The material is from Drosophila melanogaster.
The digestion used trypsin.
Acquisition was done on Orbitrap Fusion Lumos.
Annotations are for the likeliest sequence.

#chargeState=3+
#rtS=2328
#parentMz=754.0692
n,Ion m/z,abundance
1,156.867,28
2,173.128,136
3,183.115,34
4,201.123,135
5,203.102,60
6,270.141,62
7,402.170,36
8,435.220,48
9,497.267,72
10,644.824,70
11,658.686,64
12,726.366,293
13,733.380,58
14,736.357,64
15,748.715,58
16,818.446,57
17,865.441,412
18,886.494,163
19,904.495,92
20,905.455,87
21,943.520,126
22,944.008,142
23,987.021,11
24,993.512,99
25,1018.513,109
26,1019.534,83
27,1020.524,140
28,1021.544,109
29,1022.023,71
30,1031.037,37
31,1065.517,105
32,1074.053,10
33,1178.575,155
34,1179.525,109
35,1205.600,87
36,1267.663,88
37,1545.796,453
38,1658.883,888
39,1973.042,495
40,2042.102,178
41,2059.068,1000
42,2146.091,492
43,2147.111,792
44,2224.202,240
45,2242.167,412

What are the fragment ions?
[(173.128, "a2"), (183.115, "b2-H2O"), (201.123, "b2"), (270.141, "b3-H2O"), (435.220, "y4"), (497.267, "y9++"), (865.441, "y8"), (886.494, "y16++"), (904.495, "b17-H2O++"), (943.520, "y17++"), (987.021, "y18++"), (1021.544, "y19-H2O++"), (1022.023, "y19-NH3++"), (1074.053, "y20++"), (1267.663, "b12"), (1545.796, "y14"), (1658.883, "y15"), (1973.042, "y18"), (2147.111, "y20")]

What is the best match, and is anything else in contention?
LSSSNILSHTQVKPFSVSSNK, probability 0.99

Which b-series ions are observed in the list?
b2 and b12.

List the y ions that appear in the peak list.
y4, y8, y9, y14, y15, y16, y17, y18 and y20.

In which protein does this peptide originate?
Dolichyl-diphosphooligosaccharide--protein glycosyltransferase subunit 1 (CG33303-RA, R9S0M5), residues 171 to 191; the same sequence is also encoded elsewhere (other genes: 2).

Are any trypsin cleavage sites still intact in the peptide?
No site was missed.